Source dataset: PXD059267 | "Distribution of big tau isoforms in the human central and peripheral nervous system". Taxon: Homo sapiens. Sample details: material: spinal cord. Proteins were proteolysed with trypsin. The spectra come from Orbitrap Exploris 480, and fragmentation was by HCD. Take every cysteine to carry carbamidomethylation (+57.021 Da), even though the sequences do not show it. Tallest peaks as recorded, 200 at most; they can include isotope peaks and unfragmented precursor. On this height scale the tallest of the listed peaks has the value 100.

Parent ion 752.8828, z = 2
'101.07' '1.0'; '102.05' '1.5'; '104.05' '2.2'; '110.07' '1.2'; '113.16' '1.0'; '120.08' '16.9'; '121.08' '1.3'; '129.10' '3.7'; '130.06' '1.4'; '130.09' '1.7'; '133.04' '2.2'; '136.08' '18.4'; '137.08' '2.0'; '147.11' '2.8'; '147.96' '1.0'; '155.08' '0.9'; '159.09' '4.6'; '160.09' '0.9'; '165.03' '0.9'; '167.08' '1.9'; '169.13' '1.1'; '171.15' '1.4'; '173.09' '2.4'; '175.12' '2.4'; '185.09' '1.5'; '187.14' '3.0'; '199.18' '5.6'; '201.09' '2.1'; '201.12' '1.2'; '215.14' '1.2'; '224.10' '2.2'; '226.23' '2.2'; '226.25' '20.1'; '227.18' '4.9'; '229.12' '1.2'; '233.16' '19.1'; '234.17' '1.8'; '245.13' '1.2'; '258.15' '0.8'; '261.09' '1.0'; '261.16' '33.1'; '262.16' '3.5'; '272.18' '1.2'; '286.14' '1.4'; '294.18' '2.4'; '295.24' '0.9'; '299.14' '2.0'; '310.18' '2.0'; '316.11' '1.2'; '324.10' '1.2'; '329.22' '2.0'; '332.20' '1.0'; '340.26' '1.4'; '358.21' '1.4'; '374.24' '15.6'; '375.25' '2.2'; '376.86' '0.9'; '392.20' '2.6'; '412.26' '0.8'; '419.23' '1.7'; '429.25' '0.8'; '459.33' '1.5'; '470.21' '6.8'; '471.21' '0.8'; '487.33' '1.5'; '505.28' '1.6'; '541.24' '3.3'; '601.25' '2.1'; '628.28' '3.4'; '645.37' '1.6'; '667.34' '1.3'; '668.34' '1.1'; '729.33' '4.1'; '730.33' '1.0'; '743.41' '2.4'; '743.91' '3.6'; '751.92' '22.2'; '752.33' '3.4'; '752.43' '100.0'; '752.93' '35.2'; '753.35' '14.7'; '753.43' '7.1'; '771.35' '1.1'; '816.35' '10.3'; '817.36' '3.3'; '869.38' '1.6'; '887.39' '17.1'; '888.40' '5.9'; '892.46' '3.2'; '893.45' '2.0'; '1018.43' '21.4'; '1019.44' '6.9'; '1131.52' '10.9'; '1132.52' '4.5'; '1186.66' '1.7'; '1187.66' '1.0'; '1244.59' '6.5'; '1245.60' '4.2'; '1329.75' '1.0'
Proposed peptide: FLLLMASTSACYK, probability 99%
Molecular formula: C68H109N15O19S2; Mass error: +3.0 ppm; Matched intensity: 48%; Cleavages seen: 11 of 12; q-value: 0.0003
Marked peaks:
imm. M 104.05
imm. F 120.08
imm. F M+1 121.08
y1-18 129.10
y1-17 130.09
imm. C(cam) 133.04
imm. Y 136.08
imm. Y M+1 137.08
y1 147.11
int. LL-28 199.18
int. LL 227.18
a2 233.16
a2 M+1 234.17
int. LM 245.13
b2 261.16
b2 M+1 262.16
y2 310.18
int. CY 324.10
int. LLL 340.26
int. LLM 358.21
b3 374.24
b3 M+1 375.25
int. LLMA 429.25
a4 459.33
y3 470.21
y3 M+1 471.21
b4 487.33
y4 541.24
y5 628.28
y6 729.33
y6 M+1 730.33
y7 816.35
y7 M+1 817.36
y8-18 869.38
y8 887.39
y8 M+1 888.40
y9 1018.43
y9 M+1 1019.44
y10 1131.52
y10 M+1 1132.52
y11 1244.59
y11 M+1 1245.60